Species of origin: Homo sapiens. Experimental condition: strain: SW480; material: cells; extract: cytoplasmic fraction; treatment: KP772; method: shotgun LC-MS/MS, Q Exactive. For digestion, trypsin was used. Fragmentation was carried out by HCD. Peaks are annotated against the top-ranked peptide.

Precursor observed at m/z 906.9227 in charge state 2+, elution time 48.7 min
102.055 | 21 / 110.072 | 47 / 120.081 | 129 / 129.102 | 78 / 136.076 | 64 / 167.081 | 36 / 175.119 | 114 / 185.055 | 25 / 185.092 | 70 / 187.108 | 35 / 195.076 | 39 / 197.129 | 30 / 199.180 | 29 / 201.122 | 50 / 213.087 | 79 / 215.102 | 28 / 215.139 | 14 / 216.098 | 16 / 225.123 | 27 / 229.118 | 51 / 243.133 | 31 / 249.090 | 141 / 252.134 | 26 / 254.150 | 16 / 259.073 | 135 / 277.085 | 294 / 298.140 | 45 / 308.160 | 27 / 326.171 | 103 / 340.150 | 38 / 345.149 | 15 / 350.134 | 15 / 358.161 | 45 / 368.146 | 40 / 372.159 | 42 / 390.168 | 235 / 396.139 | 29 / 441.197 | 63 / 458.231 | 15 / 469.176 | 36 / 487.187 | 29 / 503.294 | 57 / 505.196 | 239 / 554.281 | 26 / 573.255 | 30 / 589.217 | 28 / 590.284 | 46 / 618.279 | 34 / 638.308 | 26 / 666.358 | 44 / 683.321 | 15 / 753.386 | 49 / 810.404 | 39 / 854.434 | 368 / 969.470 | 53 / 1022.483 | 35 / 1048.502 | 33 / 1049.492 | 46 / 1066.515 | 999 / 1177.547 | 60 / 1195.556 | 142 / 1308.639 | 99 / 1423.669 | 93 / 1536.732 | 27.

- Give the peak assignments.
  175.119: y1; 503.294: y5; 666.358: y6; 753.386: y7; 854.434: y8; 969.470: y9; 1066.515: y10; 1195.556: y11; 1308.639: y12; 1423.669: y13; 277.085: b2; 390.168: b3; 505.196: b4; 618.279: b5; 1048.502: y10-18; 1049.492: y10-17; 1177.547: y11-18; 213.087: b2-64; 259.073: b2-18; 326.171: b3-64; 372.159: b3-18; 441.197: b4-64; 487.187: b4-18; 554.281: b5-64; 683.321: b6-64; 249.090: a2; 590.284: a5; 197.129: internal-TL-18; 201.122: internal-LD-28; 215.139: internal-TL; 216.098: internal-GGT; 225.123: internal-EL-18; 229.118: internal-LD; 243.133: internal-EL; 340.150: internal-ELD-18; 358.161: internal-ELD; 102.055: E immonium; 136.076: Y immonium

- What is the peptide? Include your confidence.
  M[Oxidation]ELDLEPDTSYGGTLR, 99%

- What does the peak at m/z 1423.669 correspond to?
  Peak m/z 1423.669 -> y13: the last 13 residues (DLEPDTSYGGTLR), charge 1+.

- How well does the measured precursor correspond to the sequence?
  Theoretical m/z 906.9196; mass error +3.4 ppm.

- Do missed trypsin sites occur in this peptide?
  None were missed.

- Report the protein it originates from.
  PABIR family member 2 (PABIR2, Q7Z309), residues 6 to 21.